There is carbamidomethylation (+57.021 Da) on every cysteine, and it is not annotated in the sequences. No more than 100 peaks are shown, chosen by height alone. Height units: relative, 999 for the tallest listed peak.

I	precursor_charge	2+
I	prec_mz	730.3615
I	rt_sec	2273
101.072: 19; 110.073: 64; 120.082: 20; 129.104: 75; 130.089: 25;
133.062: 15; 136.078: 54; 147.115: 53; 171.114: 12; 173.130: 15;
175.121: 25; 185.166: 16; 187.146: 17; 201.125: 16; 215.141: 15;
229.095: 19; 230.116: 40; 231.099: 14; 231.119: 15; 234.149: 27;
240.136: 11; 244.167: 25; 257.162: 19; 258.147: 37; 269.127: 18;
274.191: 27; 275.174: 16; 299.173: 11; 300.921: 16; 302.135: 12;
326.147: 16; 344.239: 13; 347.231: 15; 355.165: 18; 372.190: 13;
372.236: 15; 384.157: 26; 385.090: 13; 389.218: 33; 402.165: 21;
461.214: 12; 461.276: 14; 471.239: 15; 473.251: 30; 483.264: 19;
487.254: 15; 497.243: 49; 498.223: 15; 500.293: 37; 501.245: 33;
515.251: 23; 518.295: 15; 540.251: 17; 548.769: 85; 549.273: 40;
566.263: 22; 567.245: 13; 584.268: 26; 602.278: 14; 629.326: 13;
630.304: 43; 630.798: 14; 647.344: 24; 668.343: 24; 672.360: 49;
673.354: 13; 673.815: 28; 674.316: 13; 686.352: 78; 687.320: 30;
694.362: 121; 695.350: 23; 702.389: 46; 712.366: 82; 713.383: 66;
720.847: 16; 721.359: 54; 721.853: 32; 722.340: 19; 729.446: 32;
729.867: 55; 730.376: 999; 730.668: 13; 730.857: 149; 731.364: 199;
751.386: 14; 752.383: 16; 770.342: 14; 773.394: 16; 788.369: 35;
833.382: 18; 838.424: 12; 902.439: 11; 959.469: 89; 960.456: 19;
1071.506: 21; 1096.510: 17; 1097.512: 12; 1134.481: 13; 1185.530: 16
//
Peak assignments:
mz,ion
101.072,Q immonium
110.073,H immonium
129.104,y1-H2O
130.089,y1-NH3
136.078,Y immonium
147.115,y1
173.130,a2
201.125,b2
257.162,y2-H2O
258.147,y2-NH3
275.174,y2
372.190,y3-NH3
389.218,y3
471.239,y8-H2O(2+)
501.245,b4
540.251,b5-H2O
548.769,y9(2+)
549.273,y9(2+) M+1
584.268,b10-H2O(2+)
630.304,y10(2+)
672.360,y5
673.815,y11(2+)
674.316,y11(2+) M+1
687.320,b6
721.359,p-H2O(2+)
770.342,b7-H2O
773.394,y6
788.369,b7
902.439,y7
959.469,y8
1071.506,b9
1096.510,y9
1097.512,y9 M+1
1185.530,b10
Peptide matches:
* LSYHGETPWNQK, probability 99%
Precursor mass error: +13.2 ppm; Explained intensity: 28%; Cleavages seen: 10 of 11; Source protein: Ribosomal protein S18-alanine N-acetyltransferase (rimI, A0AAW9K952); Residues: 66-77; Taxon: Carnobacterium maltaromaticum; Neutral mass: 1458.708 Da

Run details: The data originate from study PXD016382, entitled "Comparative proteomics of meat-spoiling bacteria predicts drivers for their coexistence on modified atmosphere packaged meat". Experimental condition: material: bacterial cells; medium: meat simulation medium; time: exponential growth phase. Peptides were generated by digestion with trypsin. Note that the data were acquired on Q Exactive HF-X with HCD fragmentation.